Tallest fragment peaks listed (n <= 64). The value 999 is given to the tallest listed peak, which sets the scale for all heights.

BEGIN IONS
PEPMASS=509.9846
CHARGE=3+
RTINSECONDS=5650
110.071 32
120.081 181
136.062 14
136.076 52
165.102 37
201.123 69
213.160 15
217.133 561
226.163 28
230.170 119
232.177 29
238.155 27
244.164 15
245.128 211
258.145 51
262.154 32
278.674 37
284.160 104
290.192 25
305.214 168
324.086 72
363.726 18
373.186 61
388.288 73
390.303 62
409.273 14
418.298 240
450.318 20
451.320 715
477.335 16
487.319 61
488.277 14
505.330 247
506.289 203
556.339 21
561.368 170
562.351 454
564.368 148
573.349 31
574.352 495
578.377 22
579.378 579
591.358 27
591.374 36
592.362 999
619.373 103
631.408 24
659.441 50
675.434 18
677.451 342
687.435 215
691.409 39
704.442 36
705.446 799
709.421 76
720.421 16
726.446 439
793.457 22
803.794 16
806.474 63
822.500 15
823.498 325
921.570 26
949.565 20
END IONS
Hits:
* [TMTpro]-LSSLPFQK[TMTpro] (99%)
Mods: a TMTpro tag on the N-terminus and a TMTpro tag on K8; Calculated monoisotopic mass: 1526.9318 Da; Observed mass: 1526.932 Da; Order not shown by the fragments: none
Matched peaks: 592.362 (b3), 705.446 (b4), 451.320 (y1), 579.378 (y2), 217.133 (int(PF-CO)), 574.352 (b3-H2O), 562.351 (y2-NH3), 726.446 (y3), 677.451 (a4), 823.498 (y4), 505.330 (b2), 418.298 (b1), 687.435 (b4-H2O), 245.128 (int(PF)), 120.081 (imm. F), 561.368 (y2-H2O), 305.214 (tag ion), 564.368 (a3), 709.421 (y3-NH3), 201.123 (int(SL)), 806.474 (y4-NH3), 390.303 (a1), 373.186 (int(PFQ)), 487.319 (b2-H2O), 226.163 (y1++), 921.570 (a6), 290.192 (y2++), 949.565 (b6), 363.726 (y3++), 477.335 (a2)

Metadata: Species of origin: Rattus norvegicus. Conditions of this sample: material: hippocampus; time: young adult (8 weeks old at start); extract: phosphopeptide enrichment; tmt mix: ethanol gavage and water gavage rats; fraction: 10. The protease used was trypsin. The mass spectrometer used for acquisition was Q Exactive HF.